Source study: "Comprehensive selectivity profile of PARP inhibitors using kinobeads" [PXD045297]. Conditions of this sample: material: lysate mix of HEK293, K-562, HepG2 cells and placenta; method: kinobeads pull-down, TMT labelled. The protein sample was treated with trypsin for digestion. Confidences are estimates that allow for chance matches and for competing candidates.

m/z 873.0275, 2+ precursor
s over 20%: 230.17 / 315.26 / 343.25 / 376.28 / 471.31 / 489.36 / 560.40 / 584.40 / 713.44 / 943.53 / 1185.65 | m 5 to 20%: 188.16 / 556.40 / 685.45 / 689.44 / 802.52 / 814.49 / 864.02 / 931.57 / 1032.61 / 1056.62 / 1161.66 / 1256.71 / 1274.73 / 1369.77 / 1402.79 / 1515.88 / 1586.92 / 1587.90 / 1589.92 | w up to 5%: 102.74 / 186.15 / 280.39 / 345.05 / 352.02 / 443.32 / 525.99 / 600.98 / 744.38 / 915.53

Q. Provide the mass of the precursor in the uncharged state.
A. Result 1744.040 Da; calc: (m/z − 1.00728) × 2.

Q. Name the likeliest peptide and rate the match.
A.
1) (tmt)-LQLETEIEALK(tmt) | very high, 99%

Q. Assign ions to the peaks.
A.
intact tag: 230.17
a1: 315.26
b1: 343.25
y1: 376.28
a2: 443.32
b2: 471.31
y2: 489.36
a3: 556.40
y3: 560.40
b3: 584.40
a4: 685.45
y4: 689.44
b4: 713.44
y5: 802.52
b5: 814.49
p-H2O(2+): 864.02
a6: 915.53
y6: 931.57
b6: 943.53
y7: 1032.61
b7: 1056.62
y8: 1161.66
b8: 1185.65
b9: 1256.71
y9: 1274.73
b10: 1369.77
y10: 1402.79

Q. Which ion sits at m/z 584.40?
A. Identity of m/z 584.40: b3 - the first 3 residues (LQL), charge 1+.